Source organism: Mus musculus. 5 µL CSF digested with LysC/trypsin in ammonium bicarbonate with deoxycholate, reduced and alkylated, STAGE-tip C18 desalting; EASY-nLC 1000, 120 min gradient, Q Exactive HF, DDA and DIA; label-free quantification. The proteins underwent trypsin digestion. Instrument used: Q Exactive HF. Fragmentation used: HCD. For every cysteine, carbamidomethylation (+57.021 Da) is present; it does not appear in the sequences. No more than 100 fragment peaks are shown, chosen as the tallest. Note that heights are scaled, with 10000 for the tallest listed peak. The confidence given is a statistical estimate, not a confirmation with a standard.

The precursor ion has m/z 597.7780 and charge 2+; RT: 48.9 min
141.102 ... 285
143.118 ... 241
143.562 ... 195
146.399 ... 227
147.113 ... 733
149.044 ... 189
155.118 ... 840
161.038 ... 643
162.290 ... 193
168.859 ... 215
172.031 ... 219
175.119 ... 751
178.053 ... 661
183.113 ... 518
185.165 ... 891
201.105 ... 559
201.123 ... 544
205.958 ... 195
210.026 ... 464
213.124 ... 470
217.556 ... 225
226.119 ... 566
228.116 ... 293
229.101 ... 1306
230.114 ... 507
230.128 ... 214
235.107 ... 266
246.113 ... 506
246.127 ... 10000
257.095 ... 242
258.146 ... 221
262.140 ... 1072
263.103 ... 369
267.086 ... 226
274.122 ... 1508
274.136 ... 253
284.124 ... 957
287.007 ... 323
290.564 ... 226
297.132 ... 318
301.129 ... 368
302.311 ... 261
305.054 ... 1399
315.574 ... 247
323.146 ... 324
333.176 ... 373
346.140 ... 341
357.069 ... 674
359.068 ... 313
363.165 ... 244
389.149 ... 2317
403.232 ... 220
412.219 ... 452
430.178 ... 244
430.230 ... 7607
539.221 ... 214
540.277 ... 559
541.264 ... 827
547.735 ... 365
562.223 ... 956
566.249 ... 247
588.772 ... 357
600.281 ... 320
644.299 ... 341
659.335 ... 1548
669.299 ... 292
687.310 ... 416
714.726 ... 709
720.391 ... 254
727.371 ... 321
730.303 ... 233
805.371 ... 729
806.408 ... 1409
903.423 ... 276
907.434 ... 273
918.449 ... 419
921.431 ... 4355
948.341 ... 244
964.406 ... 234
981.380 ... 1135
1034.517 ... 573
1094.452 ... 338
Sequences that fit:
1. CLDFTQPADK | 99%
Formula: C51H79N13O18S | Monoisotopic mass: 1193.5387 Da | Explained intensity: 59% | Cleavages seen: 8 of 9 | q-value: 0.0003 | Protein match: Autotaxin (Enpp2, Q9R1E6) | Position in protein: 774-783 | Precursor neutral mass: 1193.541 Da | Order not fixed by the main ion series: T5-Q6
Explained peaks: y1 at 147.11; y2 at 262.14; y3 at 333.18; y4 at 430.23; y6 at 659.34; y7 at 806.41; y8 at 921.43; y9 at 1034.52; b2 at 274.12; b3 at 389.15; y4-H2O at 412.22; y5-H2O at 540.28; y5-NH3 at 541.26; y8-H2O at 903.42; a2 at 246.13; parent-H2O++ at 588.77; internal QP at 226.12; internal TQ at 230.11; internal DF-CO at 235.11; internal DF at 263.10; internal PAD at 284.12